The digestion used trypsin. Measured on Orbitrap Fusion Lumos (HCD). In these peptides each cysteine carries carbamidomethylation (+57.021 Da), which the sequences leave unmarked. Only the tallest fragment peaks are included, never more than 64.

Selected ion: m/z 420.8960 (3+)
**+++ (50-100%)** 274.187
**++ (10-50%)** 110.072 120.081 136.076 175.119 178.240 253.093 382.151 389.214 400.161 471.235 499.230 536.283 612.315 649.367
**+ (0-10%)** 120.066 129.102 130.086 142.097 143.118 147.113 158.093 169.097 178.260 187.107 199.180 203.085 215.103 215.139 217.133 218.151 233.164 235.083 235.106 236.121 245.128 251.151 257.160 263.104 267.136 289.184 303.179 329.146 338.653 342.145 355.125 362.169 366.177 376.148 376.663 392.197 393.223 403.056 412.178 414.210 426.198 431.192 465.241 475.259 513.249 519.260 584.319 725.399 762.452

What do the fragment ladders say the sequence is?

The uncharged mass of the precursor at m/z 420.8960 (3+) is 1259.666 Da.

y series (read from the C-terminus; start 19.018, water plus a proton):
y1 175.119: +156.101 = R
y2 274.187: +99.068 = V
y3 389.214: +115.027 = D
y4 536.283: +147.069 = F
y5 649.367: +113.084 = L/I
y6 762.452: +113.085 = L/I
Delta mass, final y ion to intact peptide (MH+): 498.22 = a gap that this step does not resolve

b-ion ladder, read starting at the N-terminus, from a single proton (1.007):
b2 253.093: +252.086 = a gap, perhaps D + H
b3 400.161: +147.068 = F
b4 499.230: +99.069 = V
b5 612.315: +113.085 = L/I
b6 725.399: +113.084 = L/I

From these steps alone: [252.086 Da]FVLLFDVR. Each L may be isoleucine.

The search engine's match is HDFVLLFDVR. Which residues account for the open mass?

252.086 Da is HD, whose residues add up to 252.086.
The peptide's calculated mass is 1259.666 Da.

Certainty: 99%
Interpreted peaks: 110.072 = immonium H | 120.081 = immonium F | 158.093 = y1-NH3 | 175.119 = y1 | 187.107 = int. DV-CO | 215.103 = int. DV | 235.083 = b2-H2O | 235.106 = int. DF-CO | 253.093 = b2 | 257.160 = y2-NH3 | 263.104 = int. DF | 274.187 = y2 | 362.169 = int. DFV | 382.151 = b3-H2O | 389.214 = y3 | 400.161 = b3 | 471.235 = a4 | 475.259 = int. DFVL | 499.230 = b4 | 519.260 = y4-NH3 | 536.283 = y4 | 584.319 = a5 | 612.315 = b5 | 649.367 = y5 | 725.399 = b6 | 762.452 = y6